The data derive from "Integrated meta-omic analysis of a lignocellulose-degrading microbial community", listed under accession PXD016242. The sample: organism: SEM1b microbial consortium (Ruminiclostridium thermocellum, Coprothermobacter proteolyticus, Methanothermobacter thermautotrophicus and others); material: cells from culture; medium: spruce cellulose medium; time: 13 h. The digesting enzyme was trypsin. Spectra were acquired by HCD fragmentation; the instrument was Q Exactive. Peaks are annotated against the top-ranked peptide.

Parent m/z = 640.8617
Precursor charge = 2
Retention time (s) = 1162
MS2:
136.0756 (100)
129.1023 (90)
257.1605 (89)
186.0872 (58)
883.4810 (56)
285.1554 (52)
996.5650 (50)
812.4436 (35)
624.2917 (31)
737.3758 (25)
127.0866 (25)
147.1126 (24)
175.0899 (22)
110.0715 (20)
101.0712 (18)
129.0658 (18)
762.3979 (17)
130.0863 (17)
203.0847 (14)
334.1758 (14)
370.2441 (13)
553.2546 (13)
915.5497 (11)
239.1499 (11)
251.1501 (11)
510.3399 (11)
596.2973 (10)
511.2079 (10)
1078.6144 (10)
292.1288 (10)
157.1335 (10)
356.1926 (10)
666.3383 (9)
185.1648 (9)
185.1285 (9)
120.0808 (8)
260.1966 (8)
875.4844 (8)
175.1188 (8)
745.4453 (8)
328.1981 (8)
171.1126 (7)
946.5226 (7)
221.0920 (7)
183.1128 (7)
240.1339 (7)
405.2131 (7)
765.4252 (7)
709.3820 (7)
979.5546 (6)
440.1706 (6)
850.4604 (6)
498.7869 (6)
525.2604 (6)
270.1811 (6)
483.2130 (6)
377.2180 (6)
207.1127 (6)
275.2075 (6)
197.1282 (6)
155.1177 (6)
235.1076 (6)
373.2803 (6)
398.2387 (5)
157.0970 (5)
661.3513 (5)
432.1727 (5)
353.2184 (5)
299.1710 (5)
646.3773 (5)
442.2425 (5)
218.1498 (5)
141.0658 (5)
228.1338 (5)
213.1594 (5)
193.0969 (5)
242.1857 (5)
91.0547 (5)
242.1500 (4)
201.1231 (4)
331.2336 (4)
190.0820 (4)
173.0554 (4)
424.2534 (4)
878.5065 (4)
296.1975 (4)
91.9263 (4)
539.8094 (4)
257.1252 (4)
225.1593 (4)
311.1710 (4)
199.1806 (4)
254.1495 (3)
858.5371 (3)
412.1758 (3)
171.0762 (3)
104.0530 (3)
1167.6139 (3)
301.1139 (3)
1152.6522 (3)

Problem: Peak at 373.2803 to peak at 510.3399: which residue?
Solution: The spacing comes out at 137.0596. That corresponds to histidine (H), residue mass 137.0589.

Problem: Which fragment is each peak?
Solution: [(147.1126, "y1 +K"), (260.1966, "y2 +L"), (373.2803, "y3 +L"), (510.3399, "y4 +H"), (812.4436, "y7 +GNM"), (883.4810, "y8 +A"), (442.2425, "y8(2+)"), (996.5650, "y9 +I"), (498.7869, "y9(2+)"), (1152.6522, "y11 +GV"), (129.0658, "b2 +GA"), (186.0872, "b3 +G"), (285.1554, "b4 +V"), (398.2387, "b5 +I"), (129.1023, "y1-18"), (130.0863, "y1-17"), (242.1857, "y2-18"), (1078.6144, "y10-17"), (539.8094, "y10-17(2+)"), (101.0712, "a2"), (257.1605, "a4"), (370.2441, "a5"), (228.1338, "AGV internal"), (242.1500, "IAG internal"), (270.1811, "GVI internal"), (356.1926, "IAGN internal"), (440.1706, "GNMH internal"), (104.0530, "Imm-M"), (110.0715, "Imm-H")]

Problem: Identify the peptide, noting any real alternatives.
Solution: GAGVIAGNMHLLK (prob. 99%)

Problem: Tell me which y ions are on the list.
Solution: y1, y2, y3, y4, y7, y8, y9 and y11.

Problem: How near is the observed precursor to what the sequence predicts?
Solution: Calc. m/z 640.8608, error +1.4 ppm.

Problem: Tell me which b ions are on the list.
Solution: b2, b3, b4 and b5.